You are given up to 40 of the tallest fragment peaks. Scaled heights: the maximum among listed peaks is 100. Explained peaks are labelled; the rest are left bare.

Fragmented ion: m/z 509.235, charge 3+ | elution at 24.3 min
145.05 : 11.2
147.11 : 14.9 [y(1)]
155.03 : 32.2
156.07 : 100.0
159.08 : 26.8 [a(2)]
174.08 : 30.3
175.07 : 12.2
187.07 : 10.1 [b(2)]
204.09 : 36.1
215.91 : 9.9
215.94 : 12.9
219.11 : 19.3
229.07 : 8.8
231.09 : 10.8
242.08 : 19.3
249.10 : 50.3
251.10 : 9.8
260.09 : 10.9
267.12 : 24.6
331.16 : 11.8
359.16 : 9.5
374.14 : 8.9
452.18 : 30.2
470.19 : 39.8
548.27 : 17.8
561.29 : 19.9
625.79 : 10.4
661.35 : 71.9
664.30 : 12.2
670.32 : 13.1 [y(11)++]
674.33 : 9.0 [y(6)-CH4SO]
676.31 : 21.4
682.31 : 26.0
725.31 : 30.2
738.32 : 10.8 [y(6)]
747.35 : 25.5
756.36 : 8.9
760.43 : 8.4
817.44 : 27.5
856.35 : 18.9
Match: DADLHHVAC[+57.0215]NM[+15.9949]VK 90%
PTMs: carbamidomethylation on C9 and oxidation on M11 | Formula: C62H100N20O21S2 | Source protein: Chromosome 3 C1orf50 homolog (C3H1orf50, F1MZT6) | Position in protein: 111-123 | Species: Bos taurus | Observed mass: 1524.683 Da

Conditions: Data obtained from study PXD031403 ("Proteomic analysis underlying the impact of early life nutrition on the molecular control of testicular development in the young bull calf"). The sample under study is from Bos taurus. Recorded for this sample: material: testes parenchyma. For digestion, trypsin was used. For these measurements the instrument was Q Exactive and fragmentation was done by HCD.